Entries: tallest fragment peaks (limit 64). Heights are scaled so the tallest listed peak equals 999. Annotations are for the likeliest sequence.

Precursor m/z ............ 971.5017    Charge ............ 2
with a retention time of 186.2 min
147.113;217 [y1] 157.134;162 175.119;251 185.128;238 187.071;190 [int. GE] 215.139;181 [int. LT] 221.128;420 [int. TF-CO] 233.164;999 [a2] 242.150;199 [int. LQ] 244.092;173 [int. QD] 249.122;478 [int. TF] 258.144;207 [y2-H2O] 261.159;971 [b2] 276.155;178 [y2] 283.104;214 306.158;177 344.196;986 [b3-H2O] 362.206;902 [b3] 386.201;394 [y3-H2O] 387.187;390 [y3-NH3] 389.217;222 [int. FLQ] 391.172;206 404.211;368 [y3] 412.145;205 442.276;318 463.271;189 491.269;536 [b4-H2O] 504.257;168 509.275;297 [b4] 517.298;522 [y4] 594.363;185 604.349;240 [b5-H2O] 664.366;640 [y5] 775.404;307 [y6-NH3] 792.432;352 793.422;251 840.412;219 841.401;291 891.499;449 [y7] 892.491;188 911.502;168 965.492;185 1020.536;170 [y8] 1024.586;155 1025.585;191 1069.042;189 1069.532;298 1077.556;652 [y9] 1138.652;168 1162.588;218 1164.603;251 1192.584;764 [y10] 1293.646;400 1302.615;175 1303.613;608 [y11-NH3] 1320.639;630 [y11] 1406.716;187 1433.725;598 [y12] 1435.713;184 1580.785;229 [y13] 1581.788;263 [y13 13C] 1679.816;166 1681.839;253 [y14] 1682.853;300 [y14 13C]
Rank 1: FLTFLQDGEVQFLQEK, 0.99
Modified residues: none; Precursor error: +0.2 ppm; Bond coverage: 13 of 15; From protein: Transformation/transcription domain-associated protein (TRRAP, Q9Y4A5); Taxon: Homo sapiens

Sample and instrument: Organism: Homo sapiens. Experimental condition: strain: LoVo. The protein sample was treated with trypsin for digestion. The technique used to fragment the peptides was HCD.